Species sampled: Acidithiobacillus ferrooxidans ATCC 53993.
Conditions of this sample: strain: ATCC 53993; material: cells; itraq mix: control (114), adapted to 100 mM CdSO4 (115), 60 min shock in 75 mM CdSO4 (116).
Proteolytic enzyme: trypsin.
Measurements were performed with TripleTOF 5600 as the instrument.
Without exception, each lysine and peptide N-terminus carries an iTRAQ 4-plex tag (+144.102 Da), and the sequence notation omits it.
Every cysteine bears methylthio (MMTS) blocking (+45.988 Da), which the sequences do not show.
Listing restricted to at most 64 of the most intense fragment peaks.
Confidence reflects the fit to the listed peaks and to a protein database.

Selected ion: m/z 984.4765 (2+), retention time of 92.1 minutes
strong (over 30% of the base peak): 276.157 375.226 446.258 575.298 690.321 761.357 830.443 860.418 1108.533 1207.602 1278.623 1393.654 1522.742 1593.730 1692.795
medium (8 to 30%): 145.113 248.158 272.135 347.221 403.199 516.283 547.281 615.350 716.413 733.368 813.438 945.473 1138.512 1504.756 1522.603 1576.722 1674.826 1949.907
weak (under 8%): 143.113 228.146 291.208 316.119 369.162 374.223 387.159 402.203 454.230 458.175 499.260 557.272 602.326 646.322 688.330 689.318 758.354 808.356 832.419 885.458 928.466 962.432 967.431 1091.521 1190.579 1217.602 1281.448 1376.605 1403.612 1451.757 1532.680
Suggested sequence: MVAEDAVYDNTVLGGNR
Confidence: 99%
Modifications: only the fixed ones | Formula: C80[13C]3H134N23[15N]O29S | Calculated mass: 1966.9540 Da | Error: -7.9 ppm | Share of listed intensity explained: 79% | Cleavages seen: 13 of 16 | From protein: Heterodisulfide reductase subunit B (DN052_09125, A0A2W1K1L8) | Organism: Acidithiobacillus ferrooxidans
Assigned peaks: y4 (403.199), y5 (516.283), y6 (615.350), y7 (716.413), y8 (830.443), y9 (945.473), y10 (1108.533), y11 (1207.602), y12 (1278.623), y13 (1393.654), y14 (1522.742), y15 (1593.730), y16 (1692.795), b2 (375.226), b3 (446.258), b4 (575.298), b5 (690.321), b6 (761.357), b7 (860.418), b9 (1138.512), y2-17 (272.135), y5-17 (499.260), y9-17 (928.466), y10-17 (1091.521), y11-17 (1190.579), y13-18^2 (688.330), y15-17 (1576.722), y16-18 (1674.826), a1 (248.158), a2 (347.221)